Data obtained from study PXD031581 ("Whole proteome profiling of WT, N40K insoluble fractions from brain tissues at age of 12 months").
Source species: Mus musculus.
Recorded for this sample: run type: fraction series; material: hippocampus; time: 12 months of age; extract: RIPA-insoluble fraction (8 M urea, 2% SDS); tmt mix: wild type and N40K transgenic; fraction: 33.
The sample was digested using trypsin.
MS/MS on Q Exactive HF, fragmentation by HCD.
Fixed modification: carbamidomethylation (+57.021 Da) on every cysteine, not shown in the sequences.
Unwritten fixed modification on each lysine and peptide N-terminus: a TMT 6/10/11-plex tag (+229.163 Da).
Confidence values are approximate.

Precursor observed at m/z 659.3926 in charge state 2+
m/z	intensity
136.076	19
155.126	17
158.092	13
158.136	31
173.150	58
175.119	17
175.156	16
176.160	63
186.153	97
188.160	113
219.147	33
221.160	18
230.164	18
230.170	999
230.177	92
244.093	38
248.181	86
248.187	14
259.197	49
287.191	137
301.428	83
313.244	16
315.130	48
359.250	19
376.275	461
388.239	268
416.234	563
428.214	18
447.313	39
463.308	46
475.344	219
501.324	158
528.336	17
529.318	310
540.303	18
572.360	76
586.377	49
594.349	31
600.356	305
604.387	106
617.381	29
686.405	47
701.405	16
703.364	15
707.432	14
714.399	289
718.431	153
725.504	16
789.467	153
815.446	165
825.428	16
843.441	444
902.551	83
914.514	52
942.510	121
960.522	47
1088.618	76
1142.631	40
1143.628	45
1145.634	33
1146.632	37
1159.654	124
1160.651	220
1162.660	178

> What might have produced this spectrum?
GELANEVK
Estimated confidence: very strong, 99%

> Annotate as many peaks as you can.
cleaved tag: 230.17
int NE: 244.09
a1: 259.20
b1: 287.19
int ANE: 315.13
y1-NH3: 359.25
y1: 376.28
a2: 388.24
b2: 416.23
int ELAN: 428.21
y2: 475.34
a3: 501.32
b3: 529.32
a4: 572.36
y3-H2O: 586.38
b4: 600.36
y3: 604.39
a5: 686.41
y4-NH3: 701.41
b5: 714.40
y4: 718.43
y5: 789.47
a6: 815.45
b6-H2O: 825.43
b6: 843.44
y6: 902.55
a7: 914.51
b7: 942.51

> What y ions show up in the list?
y1, y2, y3, y4, y5 and y6.